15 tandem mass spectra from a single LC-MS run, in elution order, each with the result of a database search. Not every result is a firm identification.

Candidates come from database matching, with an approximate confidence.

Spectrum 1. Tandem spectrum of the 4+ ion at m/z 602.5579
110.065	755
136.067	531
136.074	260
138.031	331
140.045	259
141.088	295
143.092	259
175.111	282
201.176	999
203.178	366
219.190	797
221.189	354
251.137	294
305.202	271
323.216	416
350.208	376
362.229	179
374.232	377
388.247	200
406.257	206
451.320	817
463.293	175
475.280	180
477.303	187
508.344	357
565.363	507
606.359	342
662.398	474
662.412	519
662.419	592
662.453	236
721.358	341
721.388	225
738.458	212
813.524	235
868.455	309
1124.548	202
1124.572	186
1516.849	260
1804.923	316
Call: [iTRAQ8plex]-TAEN[Deamidated]FANATGDQGYPGGK[iTRAQ8plex], leaning, 80% or [iTRAQ8plex]-TAENFAN[Deamidated]ATGDQGYPGGK[iTRAQ8plex], doubtful, 5% or other, doubtful, 15%
Same sequence; the site is what is uncertain.
Source protein: Chlorophyll a-b binding protein, chloroplastic (Ahy_B10g101278, A0A444WZ23)
Matched peaks, taking the likeliest candidate: 136.074 is immonium Y; 406.257 is b1; 451.320 is y1; 477.303 is b2; 508.344 is y2; 565.363 is y3; 662.412 is y4; 721.358 is b4; 1124.548 is b8

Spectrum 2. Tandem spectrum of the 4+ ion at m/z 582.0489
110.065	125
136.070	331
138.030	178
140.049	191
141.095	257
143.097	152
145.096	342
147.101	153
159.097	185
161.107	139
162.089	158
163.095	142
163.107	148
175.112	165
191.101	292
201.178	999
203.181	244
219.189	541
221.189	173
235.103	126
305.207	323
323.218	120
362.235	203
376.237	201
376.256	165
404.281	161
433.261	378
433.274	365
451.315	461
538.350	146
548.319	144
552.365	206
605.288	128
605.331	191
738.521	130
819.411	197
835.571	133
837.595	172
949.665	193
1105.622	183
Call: [iTRAQ8plex]-GADGVDAN[Deamidated]GNSFDFTTK[iTRAQ8plex], tentative, 60% or [iTRAQ8plex]-GADGVDANGN[Deamidated]SFDFTTK[iTRAQ8plex], doubtful, 10% or [iTRAQ8plex]-GADGVDANGNSFDFTTK[iTRAQ8plex] as its M+1 isotope, doubtful, 10% or other, doubtful, 20%
Deamidation and a 13C precursor both add about 1 Da.
Matched peaks, taking the likeliest candidate: 362.235 is b1; 433.274 is b2; 451.315 is y1; 552.365 is y2; 605.331 is b4; 819.411 is b6

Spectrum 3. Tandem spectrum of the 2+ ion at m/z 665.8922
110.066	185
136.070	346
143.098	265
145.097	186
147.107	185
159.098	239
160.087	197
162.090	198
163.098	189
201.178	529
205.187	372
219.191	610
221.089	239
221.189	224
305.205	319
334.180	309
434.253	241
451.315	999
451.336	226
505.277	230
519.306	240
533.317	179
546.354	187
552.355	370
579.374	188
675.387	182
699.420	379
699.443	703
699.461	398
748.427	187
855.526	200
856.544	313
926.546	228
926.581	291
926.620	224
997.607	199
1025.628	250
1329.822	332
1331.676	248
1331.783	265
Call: YGLAAGVFTK[iTRAQ8plex], confident, 99%
Calculated mass: 1329.7599 Da; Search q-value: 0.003; Order taken from the database: Y1-G2, G6-V7
Matched peaks: 221.089 is b2; 334.180 is b3; 451.315 is y1; 552.355 is y2; 699.443 is y3; 855.526 is y5; 926.546 is y6; 997.607 is y7

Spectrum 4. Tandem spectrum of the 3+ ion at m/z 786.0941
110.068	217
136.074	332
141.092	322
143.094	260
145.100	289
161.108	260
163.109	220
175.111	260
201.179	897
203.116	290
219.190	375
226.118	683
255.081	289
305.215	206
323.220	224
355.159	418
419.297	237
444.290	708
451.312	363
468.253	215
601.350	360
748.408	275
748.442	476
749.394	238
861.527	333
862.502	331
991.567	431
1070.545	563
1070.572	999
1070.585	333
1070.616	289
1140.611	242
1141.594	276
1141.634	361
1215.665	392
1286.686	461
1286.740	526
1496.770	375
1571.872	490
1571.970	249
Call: [iTRAQ8plex]-RPFYSN[Deamidated]APQEIFIQQGR, tentative, 50% or other, tentative, 50%
Matched peaks: 136.074 is immonium Y; 305.215 is whole tag; 601.350 is y5; 748.408 is y6; 1070.545 is b6; 1141.594 is b7; 1215.665 is y10; 1286.686 is y11

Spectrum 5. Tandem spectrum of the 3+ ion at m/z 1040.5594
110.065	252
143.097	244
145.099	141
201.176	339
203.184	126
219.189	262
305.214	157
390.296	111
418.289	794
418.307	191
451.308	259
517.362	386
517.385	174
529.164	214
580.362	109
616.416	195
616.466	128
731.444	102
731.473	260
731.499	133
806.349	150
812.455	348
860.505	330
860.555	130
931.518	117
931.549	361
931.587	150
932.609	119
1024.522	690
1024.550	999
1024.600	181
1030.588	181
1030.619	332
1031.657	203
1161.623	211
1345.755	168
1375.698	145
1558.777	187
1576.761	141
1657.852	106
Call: [iTRAQ8plex]-LVVDEAVN[Deamidated]DDNSVVALHPDTMEK[iTRAQ8plex], leaning, 70% or [iTRAQ8plex]-LVVDEAVNDDN[Deamidated]SVVALHPDTMEK[iTRAQ8plex], doubtful, 10% or [iTRAQ8plex]-LVVDEAVNDDNSVVALHPDTMEK[iTRAQ8plex] as its M+1 isotope, doubtful, 10%
Matched peaks, taking the likeliest candidate: 305.214 is whole tag; 390.296 is a1; 418.289 is b1; 517.362 is b2; 580.362 is y2; 731.473 is b4; 812.455 is y4; 860.505 is b5; 931.549 is b6; 1024.522 is y6; 1030.619 is b7; 1375.698 is b10; 1558.777 is b12-H2O; 1576.761 is b12; 1657.852 is b13-H2O

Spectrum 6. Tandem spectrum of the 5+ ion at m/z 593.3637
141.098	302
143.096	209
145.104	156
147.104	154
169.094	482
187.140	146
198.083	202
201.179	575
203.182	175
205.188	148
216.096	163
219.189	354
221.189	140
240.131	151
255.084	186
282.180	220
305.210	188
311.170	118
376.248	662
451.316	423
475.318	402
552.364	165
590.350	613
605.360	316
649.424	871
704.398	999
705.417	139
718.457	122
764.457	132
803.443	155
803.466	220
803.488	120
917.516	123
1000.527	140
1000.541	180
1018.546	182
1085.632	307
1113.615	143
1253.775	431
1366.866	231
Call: [iTRAQ8plex]-AVN[Deamidated]NVNTIIAPALIGK[iTRAQ8plex]DPTK[iTRAQ8plex], fairly confident, 95%
Calculated mass: 2961.7631 Da; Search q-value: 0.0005; Order taken from the database: I8-L13, G15-K16
Matched peaks: 376.248 is b1; 451.316 is y1; 475.318 is b2; 552.364 is y2; 590.350 is b3; 605.360 is int GK[iTRAQ8plex]D; 649.424 is y3; 704.398 is b4; 764.457 is y4; 803.466 is b5; 917.516 is b6; 1000.541 is b7-H2O; 1018.546 is b7; 1113.615 is b8-H2O; 1253.775 is y6; 1366.866 is y7

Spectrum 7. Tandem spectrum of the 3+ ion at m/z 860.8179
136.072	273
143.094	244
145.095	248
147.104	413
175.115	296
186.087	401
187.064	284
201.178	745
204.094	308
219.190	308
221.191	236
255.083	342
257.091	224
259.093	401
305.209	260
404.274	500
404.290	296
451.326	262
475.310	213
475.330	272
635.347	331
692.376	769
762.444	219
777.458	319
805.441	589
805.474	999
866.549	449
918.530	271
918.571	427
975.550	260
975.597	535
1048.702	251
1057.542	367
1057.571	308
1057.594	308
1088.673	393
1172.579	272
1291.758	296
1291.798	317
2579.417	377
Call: [iTRAQ8plex]-K[iTRAQ8plex]EPIQGFN[Deamidated]FSTTTMLTR, tentative, 60% or other, tentative, 40%
Matched peaks: 762.444 is b8 2+; 866.549 is b2; 1057.542 is y9; 1172.579 is y10

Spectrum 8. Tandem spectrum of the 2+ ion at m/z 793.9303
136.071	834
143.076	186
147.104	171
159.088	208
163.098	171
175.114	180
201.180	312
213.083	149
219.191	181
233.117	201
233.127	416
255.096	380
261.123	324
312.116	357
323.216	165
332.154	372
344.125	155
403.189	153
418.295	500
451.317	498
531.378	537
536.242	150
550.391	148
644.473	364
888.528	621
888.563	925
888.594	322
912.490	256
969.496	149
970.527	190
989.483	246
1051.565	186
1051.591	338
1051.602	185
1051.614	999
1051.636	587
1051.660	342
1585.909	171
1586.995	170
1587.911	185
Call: [iTRAQ8plex]-LLIEDYPYAAD, confident, 99%
Calculated mass: 1585.8182 Da; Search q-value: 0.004; Order taken from the database: E4-D5, P7-D11
Matched peaks: 418.295 is b1; 531.378 is b2; 536.242 is y5; 644.473 is b3; 888.528 is b5; 1051.602 is b6

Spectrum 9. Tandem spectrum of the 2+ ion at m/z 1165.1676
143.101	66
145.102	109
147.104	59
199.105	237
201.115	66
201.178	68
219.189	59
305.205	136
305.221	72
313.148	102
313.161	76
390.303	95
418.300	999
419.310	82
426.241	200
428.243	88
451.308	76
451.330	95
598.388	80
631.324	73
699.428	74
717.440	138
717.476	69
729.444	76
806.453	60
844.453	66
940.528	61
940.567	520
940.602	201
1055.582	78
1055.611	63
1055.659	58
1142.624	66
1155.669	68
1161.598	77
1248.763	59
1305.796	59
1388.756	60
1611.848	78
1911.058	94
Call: [iTRAQ8plex]-LPTTPPEIMTVDMFK[iTRAQ8plex] as its M+1 isotope, leaning, 65% or other, doubtful, 35%
Matched peaks: 390.303 is a1; 418.300 is b1; 598.388 is y2; 699.428 is b4-H2O; 717.440 is b4; 844.453 is y4; 1611.848 is y11

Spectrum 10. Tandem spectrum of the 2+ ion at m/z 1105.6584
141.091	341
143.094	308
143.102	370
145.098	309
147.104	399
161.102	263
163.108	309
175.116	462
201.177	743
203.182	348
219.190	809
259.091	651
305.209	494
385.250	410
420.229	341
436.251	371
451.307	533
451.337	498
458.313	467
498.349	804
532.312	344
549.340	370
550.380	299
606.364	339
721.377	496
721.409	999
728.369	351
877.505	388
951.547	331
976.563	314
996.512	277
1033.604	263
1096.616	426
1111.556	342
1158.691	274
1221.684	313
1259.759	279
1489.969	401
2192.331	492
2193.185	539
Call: [iTRAQ8plex]-MLGN[Deamidated]GVVGILAESVNK[iTRAQ8plex], tentative, 40% or other, tentative, 60%
Matched peaks: 436.251 is b1; 549.340 is b2; 606.364 is b3; 721.377 is b4; 951.547 is y6; 976.563 is b7; 1096.616 is parent-H2O 2+; 1259.759 is b10

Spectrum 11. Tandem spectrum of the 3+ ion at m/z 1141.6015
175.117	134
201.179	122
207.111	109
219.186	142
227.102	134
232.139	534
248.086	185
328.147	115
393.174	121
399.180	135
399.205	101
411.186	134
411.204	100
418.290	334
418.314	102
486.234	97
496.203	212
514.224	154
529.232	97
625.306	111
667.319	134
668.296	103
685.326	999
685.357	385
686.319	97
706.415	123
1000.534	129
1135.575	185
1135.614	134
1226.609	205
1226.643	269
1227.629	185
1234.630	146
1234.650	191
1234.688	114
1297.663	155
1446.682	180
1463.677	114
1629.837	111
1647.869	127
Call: [iTRAQ8plex]-ISSNNSNNVGDGLAFFIAAPETTIPPGSN[Deamidated]GR, fairly confident, 90%
Calculated mass: 3421.7057 Da; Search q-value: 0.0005; Order taken from the database: S2-N4, N5-N8, G10-G12, L13-A18, P20-I24, P25-N29
Matched peaks: 175.117 is y1; 227.102 is int PE; 232.139 is y2; 418.290 is b1; 667.319 is y7-H2O; 668.296 is y7-NH3; 685.326 is y7; 706.415 is b4; 1135.575 is b8; 1226.609 is y12; 1234.630 is b9; 1297.663 is y13; 1446.682 is b12-NH3; 1463.677 is b12; 1629.837 is b14-H2O

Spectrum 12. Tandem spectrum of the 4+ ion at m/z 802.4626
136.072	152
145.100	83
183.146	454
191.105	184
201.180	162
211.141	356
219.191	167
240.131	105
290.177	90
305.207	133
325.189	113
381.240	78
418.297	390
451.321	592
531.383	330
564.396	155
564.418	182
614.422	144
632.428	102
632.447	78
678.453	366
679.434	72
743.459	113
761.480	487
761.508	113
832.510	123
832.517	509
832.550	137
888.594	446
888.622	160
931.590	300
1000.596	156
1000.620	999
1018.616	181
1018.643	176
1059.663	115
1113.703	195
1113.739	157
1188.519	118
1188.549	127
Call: [iTRAQ8plex]-LLTEAVSIPIIGDADN[Deamidated]GYGNPINLK[iTRAQ8plex], tentative, 55% or [iTRAQ8plex]-LLTEAVSIPIIGDADNGYGNPINLK[iTRAQ8plex] as its M+1 isotope, doubtful, 30% or other, doubtful, 15%
Deamidation and a 13C precursor both add about 1 Da.
Source protein: Uncharacterized protein (Ahy_A04g017068, A0A445D9V5)
Matched peaks, taking the likeliest candidate: 325.189 is int NPI; 418.297 is b1; 451.321 is y1; 531.383 is b2; 564.396 is y2; 614.422 is b3-H2O; 632.428 is b3; 678.453 is y3; 743.459 is b4-H2O; 761.480 is b4; 832.510 is b5; 888.594 is y5; 931.590 is b6; 1000.596 is b7-H2O; 1018.616 is b7; 1059.663 is y7; 1113.703 is b8-H2O

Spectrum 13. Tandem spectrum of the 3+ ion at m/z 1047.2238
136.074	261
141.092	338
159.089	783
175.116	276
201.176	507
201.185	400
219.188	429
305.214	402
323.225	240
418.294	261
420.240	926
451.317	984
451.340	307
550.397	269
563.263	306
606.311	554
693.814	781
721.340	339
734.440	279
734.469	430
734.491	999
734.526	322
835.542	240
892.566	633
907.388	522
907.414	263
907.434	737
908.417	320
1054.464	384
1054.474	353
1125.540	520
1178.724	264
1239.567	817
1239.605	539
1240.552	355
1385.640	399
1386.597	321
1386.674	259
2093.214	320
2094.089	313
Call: [iTRAQ8plex]-DAN[Deamidated]DADFANFLLWYSQAGTPSVK[iTRAQ8plex], fairly confident, 90%
Calculated mass: 3138.5760 Da; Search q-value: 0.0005; Order taken from the database: A2-N3, A5-D6, A8-N9, L11-T19, P20-S21
Matched peaks: 136.074 is immonium Y; 159.089 is immonium W; 305.214 is whole tag; 420.240 is b1; 451.317 is y1; 550.397 is y2; 606.311 is b3; 721.340 is b4; 734.469 is y4; 907.388 is b6; 1054.464 is b7; 1239.567 is b9; 1386.597 is b10

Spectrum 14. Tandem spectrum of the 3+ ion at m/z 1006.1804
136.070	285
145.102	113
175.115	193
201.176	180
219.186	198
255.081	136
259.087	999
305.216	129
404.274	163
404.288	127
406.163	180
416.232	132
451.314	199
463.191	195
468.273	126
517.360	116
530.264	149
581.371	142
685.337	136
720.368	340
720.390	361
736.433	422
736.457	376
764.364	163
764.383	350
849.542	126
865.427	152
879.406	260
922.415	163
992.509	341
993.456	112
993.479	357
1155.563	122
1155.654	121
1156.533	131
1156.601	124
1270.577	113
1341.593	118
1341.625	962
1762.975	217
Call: [iTRAQ8plex]-NEMGEGAYNAVVAALTEIN[Deamidated]AYNPSGR, tentative, 55% or [iTRAQ8plex]-NEMGEGAYNAVVAALTEINAYNPSGR as its M+1 isotope, doubtful, 30%
Deamidation and a 13C precursor both add about 1 Da.
Source protein: XS domain-containing protein (Ahy_A03g011363, A0A445DQL1)
Matched peaks, taking the likeliest candidate: 416.232 is y4; 530.264 is y5; 764.364 is y7; 865.427 is y17-NH3 2+; 879.406 is y8; 922.415 is b6; 993.456 is b7; 1156.533 is b8; 1270.577 is b9; 1341.593 is b10

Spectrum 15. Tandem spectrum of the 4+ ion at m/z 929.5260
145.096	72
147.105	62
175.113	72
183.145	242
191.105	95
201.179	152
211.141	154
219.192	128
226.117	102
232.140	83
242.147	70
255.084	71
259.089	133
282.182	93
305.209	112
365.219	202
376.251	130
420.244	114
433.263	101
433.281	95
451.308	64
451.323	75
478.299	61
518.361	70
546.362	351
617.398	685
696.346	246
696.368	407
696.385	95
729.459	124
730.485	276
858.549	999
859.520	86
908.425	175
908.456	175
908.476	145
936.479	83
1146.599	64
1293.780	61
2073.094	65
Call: [iTRAQ8plex]-AGLALQPIATALFANSPFTEGK[iTRAQ8plex]PN[Deamidated]GFVSMR, fairly confident, 85% or other, doubtful, 15%
Calculated mass: 3714.0065 Da; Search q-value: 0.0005; Order taken from the database: P7-S16, P17-K22, P23-N24, G25-R30
Matched peaks: 282.182 is int PIA; 376.251 is b1; 433.263 is b2; 518.361 is a3; 546.362 is b3; 617.398 is b4; 696.346 is y6; 730.485 is b5; 858.549 is b6; 908.425 is y8; 936.479 is y14 2+; 1293.780 is b11-H2O

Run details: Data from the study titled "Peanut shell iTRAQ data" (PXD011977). The material is from Arachis hypogaea. Sample conditions: run type: fraction series; material: shell; extract: high-pH reversed-phase peptide fraction; itraq channels: mixed treatment conditions. The protease here was trypsin. Acquired on TripleTOF 5600.